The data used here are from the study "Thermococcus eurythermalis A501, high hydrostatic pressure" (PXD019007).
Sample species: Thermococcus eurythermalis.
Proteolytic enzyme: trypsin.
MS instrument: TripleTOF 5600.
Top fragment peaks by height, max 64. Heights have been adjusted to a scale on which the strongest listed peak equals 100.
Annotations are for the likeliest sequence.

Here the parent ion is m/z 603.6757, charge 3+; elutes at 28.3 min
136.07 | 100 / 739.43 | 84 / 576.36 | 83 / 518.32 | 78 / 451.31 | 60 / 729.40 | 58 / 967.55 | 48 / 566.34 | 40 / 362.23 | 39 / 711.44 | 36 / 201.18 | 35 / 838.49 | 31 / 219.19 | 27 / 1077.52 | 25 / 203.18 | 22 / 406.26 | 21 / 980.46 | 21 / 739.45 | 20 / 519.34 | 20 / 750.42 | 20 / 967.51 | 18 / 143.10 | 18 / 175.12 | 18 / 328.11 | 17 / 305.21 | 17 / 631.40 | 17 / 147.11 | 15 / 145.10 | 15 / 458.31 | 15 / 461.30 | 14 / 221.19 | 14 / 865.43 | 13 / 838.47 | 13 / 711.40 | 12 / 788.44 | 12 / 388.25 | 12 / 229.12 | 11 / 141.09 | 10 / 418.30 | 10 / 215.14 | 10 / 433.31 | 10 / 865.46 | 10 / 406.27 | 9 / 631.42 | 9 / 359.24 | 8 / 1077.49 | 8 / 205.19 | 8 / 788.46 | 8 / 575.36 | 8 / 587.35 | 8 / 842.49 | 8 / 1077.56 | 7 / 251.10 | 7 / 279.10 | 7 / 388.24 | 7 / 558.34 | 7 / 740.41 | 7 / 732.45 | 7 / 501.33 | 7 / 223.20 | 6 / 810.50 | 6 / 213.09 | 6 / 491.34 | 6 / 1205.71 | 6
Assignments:
y1 451.31
y2 566.34
y3 729.40
y4 842.49
b1 406.26
b2 519.34
b3 576.36
b4 739.43
b5 838.49
b6 967.55
y1-H2O 433.31
y3-H2O 711.40
b2-H2O 501.33
b3-H2O 558.34
a2 491.34
a5 810.50
int(VE) 229.12
int(YD-CO) 251.10
int(YD) 279.10
Y immonium 136.07
tag ion 305.21
Ranked matches: {"(itraq8)-TLGYVEIYDK(itraq8)": "high, 99%"}
Mods: an iTRAQ 8-plex tag on the N-terminus and an iTRAQ 8-plex tag on K10
Molecular formula: C70[13C]14H133N17[15N]2O24
Calculated monoisotopic mass: 1808.0181 Da
Mass error: -7.1 ppm
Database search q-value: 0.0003
Observed mass: 1808.005 Da